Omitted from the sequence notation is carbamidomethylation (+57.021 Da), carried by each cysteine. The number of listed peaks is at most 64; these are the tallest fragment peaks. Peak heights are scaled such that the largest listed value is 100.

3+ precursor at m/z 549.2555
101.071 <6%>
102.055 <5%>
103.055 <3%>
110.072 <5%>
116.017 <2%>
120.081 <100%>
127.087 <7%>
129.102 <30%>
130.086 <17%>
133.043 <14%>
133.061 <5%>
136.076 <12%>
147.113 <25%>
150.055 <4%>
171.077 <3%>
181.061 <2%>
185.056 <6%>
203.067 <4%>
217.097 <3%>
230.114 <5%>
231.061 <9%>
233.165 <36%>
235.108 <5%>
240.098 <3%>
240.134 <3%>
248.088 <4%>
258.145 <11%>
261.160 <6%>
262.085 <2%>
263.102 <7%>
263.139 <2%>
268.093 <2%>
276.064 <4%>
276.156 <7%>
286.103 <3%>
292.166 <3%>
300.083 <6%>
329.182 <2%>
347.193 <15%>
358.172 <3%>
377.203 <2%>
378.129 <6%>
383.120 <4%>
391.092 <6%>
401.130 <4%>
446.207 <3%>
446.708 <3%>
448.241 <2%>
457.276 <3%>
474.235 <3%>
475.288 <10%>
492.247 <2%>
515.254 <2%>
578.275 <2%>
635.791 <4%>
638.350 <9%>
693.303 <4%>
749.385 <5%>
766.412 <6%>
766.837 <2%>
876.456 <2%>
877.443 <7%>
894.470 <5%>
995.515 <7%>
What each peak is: 147.113 is y1, 276.156 is y2, 347.193 is y3, 475.288 is y4, 638.350 is y5, 766.412 is y6, 894.470 is y7, 995.515 is y8, 578.275 is y9²⁺, 635.791 is y10²⁺, 693.303 is y11²⁺, 766.837 is y12²⁺, 261.160 is b2, 129.102 is y1-H2O, 130.086 is y1-NH3, 258.145 is y2-H2O, 329.182 is y3-H2O, 457.276 is y4-H2O, 749.385 is y6-NH3, 876.456 is y7-H2O, 877.443 is y7-NH3, 233.165 is a2, 203.067 is DD-CO internal, 230.114 is TQ internal, 231.061 is DD internal, 235.108 is FD-CO internal, 262.085 is CT internal, 263.102 is FD internal, 276.064 is DC internal, 292.166 is YK internal, 358.172 is TQQ internal, 378.129 is FDD internal, 391.092 is DDC internal, 492.247 is YKAE internal, 101.071 is imm. Q, 102.055 is imm. E, 120.081 is imm. F, 133.043 is imm. C(cam), 136.076 is imm. Y
What it could be: {"LFDDCTQQYKAEK": 0.99}
Elemental formula: C71H108N18O25S | Intensity explained: 83% | Organism: Mus musculus | Neutral mass: 1644.745 Da | Order taken from the database: none

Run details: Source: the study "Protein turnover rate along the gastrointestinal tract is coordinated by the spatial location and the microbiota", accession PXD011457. Species: Mus musculus. Experimental condition: fraction: SAX fraction pH 3. Peptides were generated by digestion with trypsin. The fragmentation method was HCD.